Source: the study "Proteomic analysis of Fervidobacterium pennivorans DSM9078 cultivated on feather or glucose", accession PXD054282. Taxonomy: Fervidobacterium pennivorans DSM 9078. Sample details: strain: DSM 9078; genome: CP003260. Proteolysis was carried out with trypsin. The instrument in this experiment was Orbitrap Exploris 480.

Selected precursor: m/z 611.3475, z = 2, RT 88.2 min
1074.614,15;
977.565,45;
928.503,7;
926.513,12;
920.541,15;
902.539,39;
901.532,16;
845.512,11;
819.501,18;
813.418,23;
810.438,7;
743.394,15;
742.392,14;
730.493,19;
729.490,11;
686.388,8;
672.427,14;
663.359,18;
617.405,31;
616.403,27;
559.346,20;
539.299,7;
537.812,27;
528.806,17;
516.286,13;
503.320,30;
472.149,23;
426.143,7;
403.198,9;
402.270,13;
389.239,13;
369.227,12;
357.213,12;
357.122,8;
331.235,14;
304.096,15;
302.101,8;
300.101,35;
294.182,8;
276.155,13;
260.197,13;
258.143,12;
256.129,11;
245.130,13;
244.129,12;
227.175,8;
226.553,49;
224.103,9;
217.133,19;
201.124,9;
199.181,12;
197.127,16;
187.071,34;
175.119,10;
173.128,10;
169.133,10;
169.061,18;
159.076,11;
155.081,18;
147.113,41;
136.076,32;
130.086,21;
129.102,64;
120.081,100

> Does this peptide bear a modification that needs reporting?
Modifications to report: none.

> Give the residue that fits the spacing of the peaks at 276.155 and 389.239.
Gap of 113.084 observed, consistent with residue mass 113.084 for leucine or isoleucine (L/I).

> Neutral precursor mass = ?
1220.680 Da, which is the difference m/z − 1.00728 multiplied by 2.

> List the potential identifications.
- FPGTFLGIIEK (very high, 99%)

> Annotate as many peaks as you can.
147.11	y1 +K
276.16	y2 +E
389.24	y3 +I
559.35	y5 +GI
672.43	y6 +L
819.50	y7 +F
920.54	y8 +T
977.57	y9 +G
1074.61	y10 +P
537.81	y10 2+
245.13	b2 +FP
403.20	b4 +GT
129.10	y1-H2O
130.09	y1-NH3
258.14	y2-H2O
902.54	y8-H2O
528.81	y10-H2O 2+
217.13	a2
256.13	internal-PGT
120.08	imm F

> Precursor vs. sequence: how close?
Using the theoretical m/z of 611.3475, one obtains an error of -0.1 ppm.

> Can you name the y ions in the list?
y1, y2, y3, y5, y6, y7, y8, y9 and y10.